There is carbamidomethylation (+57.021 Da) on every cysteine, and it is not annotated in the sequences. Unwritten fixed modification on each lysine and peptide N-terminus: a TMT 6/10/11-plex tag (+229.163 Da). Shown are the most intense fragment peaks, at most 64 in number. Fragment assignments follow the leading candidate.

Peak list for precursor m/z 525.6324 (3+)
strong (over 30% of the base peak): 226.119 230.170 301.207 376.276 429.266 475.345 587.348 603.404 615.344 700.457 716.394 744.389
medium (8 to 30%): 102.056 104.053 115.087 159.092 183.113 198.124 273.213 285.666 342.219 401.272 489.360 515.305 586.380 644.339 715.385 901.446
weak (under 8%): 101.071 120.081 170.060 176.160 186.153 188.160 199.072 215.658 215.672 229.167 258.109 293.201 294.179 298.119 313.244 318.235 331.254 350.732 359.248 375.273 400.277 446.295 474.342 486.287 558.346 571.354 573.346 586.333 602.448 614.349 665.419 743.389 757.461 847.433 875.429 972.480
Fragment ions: y1 +K = 376.276; y2 +V = 475.345; y3 +Q = 603.404; y4 +P = 700.457; y4 2+ = 350.732; b1 +A = 301.207; b2 +Q = 429.266; b3 +W = 615.344; b4 +E = 744.389; b5 +M = 875.429; b6 +P = 972.480; y1-NH3 = 359.248; y3-NH3 = 586.380; y4-NH3 2+ = 342.219; a1 = 273.213; a2 = 401.272; a3 = 587.348; a4 = 716.394; a5 = 847.433; internal PQ-CO = 198.124; internal PQ = 226.119; immonium Q = 101.071; immonium E = 102.056; immonium M = 104.053; immonium W = 159.092; intact tag = 230.170
What it could be: {"AQWEMPQVK": "near certain"}
PTMs: only the fixed ones | Calculated monoisotopic mass: 1573.8692 Da | Species: Mus musculus | Stretches of unproven order: none

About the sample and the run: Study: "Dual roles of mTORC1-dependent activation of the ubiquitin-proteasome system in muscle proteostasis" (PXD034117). The specimen is from Mus musculus. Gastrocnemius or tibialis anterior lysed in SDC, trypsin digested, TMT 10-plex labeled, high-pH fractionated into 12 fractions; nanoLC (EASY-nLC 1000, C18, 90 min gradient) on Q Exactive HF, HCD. Experimental condition: material: skeletal muscle. Digested with trypsin. Tandem mass spectra were obtained on Q Exactive HF.